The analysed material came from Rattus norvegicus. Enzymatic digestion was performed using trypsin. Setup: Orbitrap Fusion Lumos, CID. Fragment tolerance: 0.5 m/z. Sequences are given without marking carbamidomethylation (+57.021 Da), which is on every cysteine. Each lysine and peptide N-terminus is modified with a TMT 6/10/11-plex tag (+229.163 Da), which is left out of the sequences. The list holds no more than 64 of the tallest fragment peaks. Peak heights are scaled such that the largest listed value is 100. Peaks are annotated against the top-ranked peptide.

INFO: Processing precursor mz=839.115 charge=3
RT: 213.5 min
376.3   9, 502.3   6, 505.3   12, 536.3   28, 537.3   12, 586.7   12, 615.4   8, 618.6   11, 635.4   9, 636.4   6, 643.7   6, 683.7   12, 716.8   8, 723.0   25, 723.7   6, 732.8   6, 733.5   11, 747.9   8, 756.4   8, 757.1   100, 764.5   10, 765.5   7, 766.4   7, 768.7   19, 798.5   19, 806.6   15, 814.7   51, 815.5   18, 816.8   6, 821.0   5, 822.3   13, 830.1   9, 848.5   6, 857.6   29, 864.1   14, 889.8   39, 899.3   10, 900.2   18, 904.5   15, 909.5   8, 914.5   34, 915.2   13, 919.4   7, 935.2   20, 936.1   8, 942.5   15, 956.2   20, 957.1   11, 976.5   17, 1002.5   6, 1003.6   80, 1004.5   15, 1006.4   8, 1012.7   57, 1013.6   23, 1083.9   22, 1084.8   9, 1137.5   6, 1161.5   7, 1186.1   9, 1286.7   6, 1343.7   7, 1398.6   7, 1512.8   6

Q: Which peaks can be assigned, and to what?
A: y1 = 376.3 | y2 = 505.3 | y3 = 618.6 | y4 = 733.5 | y5 = 848.5 | y6 = 919.4 | y7 = 976.5 | y9 2+ = 586.7 | y13 = 1512.8 | y13 2+ = 757.1 | y14 2+ = 806.6 | b6 = 904.5 | b7 = 1003.6 | b11 = 1343.7 | b18 2+ = 1006.4 | y12-NH3 = 1398.6 | y13-H2O 2+ = 747.9 | y17-H2O 2+ = 956.2 | b7 isotope = 1004.5

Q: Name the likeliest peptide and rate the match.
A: EIDLGFVPEGGPVGADDIEK [very high]

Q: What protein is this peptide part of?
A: MIA SH3 domain ER export factor 3 (Mia3, A0ABK0LMS4), residues 1126 to 1145.